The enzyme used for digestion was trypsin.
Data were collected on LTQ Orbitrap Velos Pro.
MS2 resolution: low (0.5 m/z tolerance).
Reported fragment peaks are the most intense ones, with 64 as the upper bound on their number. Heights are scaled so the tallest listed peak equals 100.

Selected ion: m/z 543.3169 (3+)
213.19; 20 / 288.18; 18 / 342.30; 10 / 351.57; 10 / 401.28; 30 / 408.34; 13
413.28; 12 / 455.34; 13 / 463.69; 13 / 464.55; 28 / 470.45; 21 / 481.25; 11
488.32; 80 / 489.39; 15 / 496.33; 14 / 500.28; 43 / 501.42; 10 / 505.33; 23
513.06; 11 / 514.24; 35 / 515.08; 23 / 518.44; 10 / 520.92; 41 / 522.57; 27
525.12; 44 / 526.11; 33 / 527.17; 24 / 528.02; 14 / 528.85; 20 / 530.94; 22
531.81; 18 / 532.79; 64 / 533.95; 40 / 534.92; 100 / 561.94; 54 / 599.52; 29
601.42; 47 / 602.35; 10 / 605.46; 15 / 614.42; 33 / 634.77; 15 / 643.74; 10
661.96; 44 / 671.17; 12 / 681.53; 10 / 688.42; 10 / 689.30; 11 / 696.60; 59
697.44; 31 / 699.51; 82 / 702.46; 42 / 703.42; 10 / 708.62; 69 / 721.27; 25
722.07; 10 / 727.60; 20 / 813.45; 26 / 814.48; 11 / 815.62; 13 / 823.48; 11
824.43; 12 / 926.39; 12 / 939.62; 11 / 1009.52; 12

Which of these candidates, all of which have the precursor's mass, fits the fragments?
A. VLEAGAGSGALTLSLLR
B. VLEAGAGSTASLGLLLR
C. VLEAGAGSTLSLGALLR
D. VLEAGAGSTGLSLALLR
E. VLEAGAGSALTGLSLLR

VLEAGAGSGALTLSLLR, listed as A. Count of matched b and y ions: 16 for A, 9 for B, 9 for C, 8 for D and 10 for E.

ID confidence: 99%
Annotated peaks: {"288.18": "y2", "401.28": "y3", "488.32": "y4", "601.42": "y5", "702.46": "y6", "815.62": "y7", "408.34": "y7²⁺", "708.62": "y15²⁺", "213.19": "b2", "342.30": "b3", "413.28": "b4", "813.45": "b10", "514.24": "b12²⁺", "614.42": "b14²⁺", "671.17": "b15²⁺", "727.60": "b16²⁺", "1009.52": "b12-H2O", "505.33": "b12-H2O²⁺", "561.94": "b13-H2O²⁺", "605.46": "b14-H2O²⁺", "661.96": "b15-H2O²⁺", "489.39": "y4 13C", "602.35": "y5 13C", "703.42": "y6 13C", "814.48": "b10 13C"}